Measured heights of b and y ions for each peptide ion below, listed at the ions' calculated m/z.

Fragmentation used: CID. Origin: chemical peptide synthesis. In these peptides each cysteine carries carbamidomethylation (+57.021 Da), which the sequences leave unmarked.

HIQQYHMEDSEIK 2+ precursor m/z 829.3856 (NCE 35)
251.15(15) "b(2)" | 260.20(10) "y(2)" | 379.21(4) "b(3)" |
389.24(2) "y(3)" | 404.20(1) "b(6)^2" | 469.72(1) "b(7)^2" |
476.27(42) "y(4)" | 507.27(10) "b(4)" | 534.24(5) "b(8)^2" |
591.30(21) "y(5)" | 635.27(9) "b(10)^2" | 640.28(2) "y(10)^2" |
670.33(24) "b(5)" | 699.79(100) "b(11)^2" | 704.31(11) "y(11)^2" |
720.34(13) "y(6)" | 756.33(59) "b(12)^2" | 760.86(50) "y(12)^2" |
807.39(19) "b(6)" | 851.38(23) "y(7)" | 938.43(14) "b(7)" |
988.44(43) "y(8)" | 1067.47(16) "b(8)" | 1151.50(28) "y(9)" |
1182.50(56) "b(9)" | 1269.53(3) "b(10)" | 1279.56(20) "y(10)" |
1398.57(24) "b(11)" | 1407.62(55) "y(11)" | 1511.66(7) "b(12)" |
1520.70(4) "y(12)"

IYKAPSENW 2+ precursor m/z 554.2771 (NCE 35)
205.10(7) "y(1)" | 277.15(28) "b(2)" | 319.14(10) "y(2)" |
405.25(17) "b(3)" | 448.18(1) "y(3)" | 452.23(6) "b(8)^2" |
476.29(30) "b(4)" | 497.74(3) "y(8)^2" | 535.21(5) "y(4)" |
573.34(4) "b(5)" | 632.27(39) "y(5)" | 660.37(2) "b(6)" |
703.30(56) "y(6)" | 789.41(14) "b(7)" | 831.40(100) "y(7)" |
903.46(25) "b(8)" | 994.46(15) "y(8)"

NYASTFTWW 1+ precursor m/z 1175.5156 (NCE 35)
349.15(1) "b(3)" | 391.18(6) "y(2)" | 492.22(4) "y(3)" |
537.23(1) "b(5)" | 639.29(15) "y(4)" | 684.30(19) "b(6)" |
740.34(9) "y(5)" | 785.35(29) "b(7)" | 827.37(10) "y(6)" |
898.41(12) "y(7)" | 971.43(100) "b(8)" | 1061.47(7) "y(8)"

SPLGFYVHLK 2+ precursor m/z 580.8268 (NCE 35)
185.09(7) "b(2)" | 260.20(9) "y(2)" | 298.18(18) "b(3)" |
355.20(12) "b(4)" | 397.26(15) "y(3)" | 403.73(8) "y(6)^2" |
432.24(2) "y(7)^2" | 451.23(8) "b(8)^2" | 488.78(35) "y(8)^2" |
496.32(21) "y(4)" | 502.27(14) "b(5)" | 507.77(4) "b(9)^2" |
537.31(48) "y(9)^2" | 659.39(43) "y(5)" | 665.33(8) "b(6)" |
764.40(9) "b(7)" | 806.46(34) "y(6)" | 863.48(100) "y(7)" |
901.46(12) "b(8)" | 976.56(27) "y(8)" | 1014.54(17) "b(9)"

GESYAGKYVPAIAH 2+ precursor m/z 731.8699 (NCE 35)
227.11(12) "y(2)" | 274.10(2) "b(3)" | 340.20(6) "y(3)" |
385.71(2) "y(7)^2" | 411.24(5) "y(4)" | 428.70(2) "b(8)^2" |
437.17(1) "b(4)" | 449.76(5) "y(8)^2" | 478.23(7) "b(9)^2" |
508.20(73) "b(5)" | 513.79(6) "y(10)^2" | 526.76(3) "b(10)^2" |
562.27(6) "b(11)^2" | 565.23(5) "b(6)" | 595.32(12) "y(11)^2" |
607.36(14) "y(6)" | 618.82(11) "b(12)^2" | 638.84(34) "y(12)^2" |
654.34(8) "b(13)^2" | 693.32(12) "b(7)" | 703.36(14) "y(13)^2" |
770.42(32) "y(7)" | 856.38(14) "b(8)" | 898.51(11) "y(8)" |
955.45(100) "b(9)" | 1026.57(22) "y(10)" | 1052.50(2) "b(10)" |
1123.54(15) "b(11)" | 1189.64(2) "y(11)" | 1236.63(43) "b(12)" |
1276.67(2) "y(12)" | 1307.66(93) "b(13)"

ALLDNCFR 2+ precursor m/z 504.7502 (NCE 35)
175.12(3) "y(1)" | 185.13(18) "b(2)" | 298.21(9) "b(3)" |
322.19(7) "y(2)" | 413.24(100) "b(4)" | 469.23(10) "y(7)^2" |
482.22(10) "y(3)" | 527.28(3) "b(5)" | 596.26(20) "y(4)" |
687.31(2) "b(6)" | 711.29(57) "y(5)" | 824.37(75) "y(6)" |
834.38(3) "b(7)"

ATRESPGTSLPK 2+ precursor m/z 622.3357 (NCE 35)
244.17(33) "y(2)" | 329.19(1) "b(3)" | 357.25(3) "y(3)" |
444.28(4) "y(4)" | 458.24(3) "b(4)" | 500.76(3) "b(10)^2" |
536.29(2) "y(10)^2" | 545.27(7) "b(5)" | 549.28(2) "b(11)^2" |
586.82(1) "y(11)^2" | 602.35(2) "y(6)" | 699.34(8) "b(7)" |
786.44(3) "y(8)" | 800.39(4) "b(8)" | 887.42(11) "b(9)" |
915.48(4) "y(9)" | 1000.51(100) "b(10)"

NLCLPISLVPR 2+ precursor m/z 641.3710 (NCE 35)
228.13(8) "b(2)" | 272.17(26) "y(2)" | 371.24(17) "y(3)" |
388.16(23) "b(3)" | 391.25(1) "y(7)^2" | 484.32(5) "y(4)" |
501.25(34) "b(4)" | 527.81(18) "y(9)^2" | 571.36(9) "y(5)" |
584.35(5) "y(10)^2" | 684.44(2) "y(6)" | 711.39(6) "b(6)" |
781.49(100) "y(7)" | 798.42(2) "b(7)" | 894.58(35) "y(8)" |
911.50(11) "b(8)" | 1010.57(31) "b(9)" | 1054.61(41) "y(9)"

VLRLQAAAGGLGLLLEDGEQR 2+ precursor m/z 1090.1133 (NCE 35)
369.26(1) "b(3)" | 482.34(1) "b(4)" | 489.24(56) "y(4)" |
554.34(3) "b(12)^2" | 604.27(10) "y(5)" | 610.40(3) "b(5)" |
621.84(1) "y(11)^2" | 678.86(1) "y(13)^2" | 681.44(3) "b(6)" |
714.38(2) "y(14)^2" | 733.31(1) "y(6)" | 749.90(2) "y(15)^2" |
752.48(4) "b(7)" | 785.42(1) "y(16)^2" | 788.48(2) "b(16)^2" |
823.51(6) "b(8)" | 846.00(2) "b(17)^2" | 846.40(5) "y(7)" |
849.44(2) "y(17)^2" | 880.54(4) "b(9)" | 905.99(2) "y(18)^2" |
937.56(6) "b(10)" | 939.03(3) "b(19)^2" | 959.48(7) "y(8)" |
984.04(4) "y(19)^2" | 1040.58(6) "y(20)^2" | 1050.64(10) "b(11)" |
1072.56(29) "y(9)" | 1107.66(3) "b(12)" | 1129.58(5) "y(10)" |
1220.75(4) "b(13)" | 1242.67(2) "y(11)" | 1299.69(4) "y(12)" |
1333.83(7) "b(14)" | 1356.71(12) "y(13)" | 1427.75(7) "y(14)" |
1446.92(9) "b(15)" | 1498.79(6) "y(15)" | 1569.82(6) "y(16)" |
1575.96(17) "b(16)" | 1690.98(100) "b(17)" | 1697.88(2) "y(17)" |
1748.01(1) "b(18)" | 1810.97(4) "y(18)" | 1877.05(12) "b(19)"

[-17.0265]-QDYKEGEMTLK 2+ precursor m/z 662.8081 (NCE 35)
260.20(5) "y(2)" | 361.24(7) "y(3)" | 390.13(2) "b(3)" |
468.25(13) "y(8)^2" | 492.29(21) "y(4)" | 518.22(5) "b(4)" |
533.21(3) "b(9)^2" | 549.78(100) "y(9)^2" | 607.29(2) "y(10)^2" |
621.33(6) "y(5)" | 647.27(27) "b(5)" | 678.35(65) "y(6)" |
704.29(2) "b(6)" | 807.39(82) "y(7)" | 833.33(8) "b(7)" |
935.49(5) "y(8)" | 964.37(4) "b(8)" | 1065.42(4) "b(9)" |
1178.50(5) "b(10)"

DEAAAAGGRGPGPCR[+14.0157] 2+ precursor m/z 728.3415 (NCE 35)
245.08(3) "b(2)" | 316.11(5) "b(3)" | 387.15(2) "b(4)" |
446.22(1) "y(3)" | 458.19(2) "b(5)" | 464.23(1) "y(9)^2" |
499.75(2) "y(10)^2" | 503.24(1) "y(4)" | 535.27(2) "y(11)^2" |
570.79(2) "y(12)^2" | 600.29(6) "y(5)" | 606.31(39) "y(13)^2" |
643.27(2) "b(8)" | 657.31(15) "y(6)" | 670.83(100) "y(14)^2" |
799.37(8) "b(9)" | 856.39(5) "b(10)" | 1010.47(3) "b(12)" |
1267.55(5) "b(14)"

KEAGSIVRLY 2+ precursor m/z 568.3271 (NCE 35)
182.08(2) "y(1)" | 258.14(6) "b(2)" | 295.17(3) "y(2)" |
329.18(5) "b(3)" | 386.20(2) "b(4)" | 404.24(1) "y(7)^2" |
421.25(13) "b(8)^2" | 439.76(1) "y(8)^2" | 451.27(14) "y(3)" |
473.24(3) "b(5)" | 477.79(24) "b(9)^2" | 550.33(39) "y(4)" |
586.32(5) "b(6)" | 663.42(17) "y(5)" | 685.39(5) "b(7)" |
750.45(13) "y(6)" | 807.47(38) "y(7)" | 841.49(3) "b(8)" |
878.51(100) "y(8)" | 954.57(2) "b(9)" | 1007.55(81) "y(9)"

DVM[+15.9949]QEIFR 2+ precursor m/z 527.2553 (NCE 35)
175.12(6) "y(1)" | 215.10(7) "b(2)" | 322.19(32) "y(2)" |
362.14(9) "b(3)" | 420.21(100) "y(6)^2" | 435.27(18) "y(3)" |
469.74(10) "y(7)^2" | 490.20(4) "b(4)" | 564.31(14) "y(4)" |
619.24(13) "b(5)" | 692.37(33) "y(5)" | 732.32(16) "b(6)" |
839.41(33) "y(6)" | 879.39(9) "b(7)"

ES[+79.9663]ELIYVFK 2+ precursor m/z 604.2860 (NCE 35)
294.18(16) "y(2)" | 393.25(16) "y(3)" | 539.17(4) "b(4)" |
539.76(3) "y(8)^2" | 556.31(100) "y(4)" | 652.26(2) "b(5)" |
669.40(15) "y(5)" | 782.48(5) "y(6)" | 911.52(2) "y(7)" |
1061.46(1) "b(8)" | 1078.52(1) "y(8)"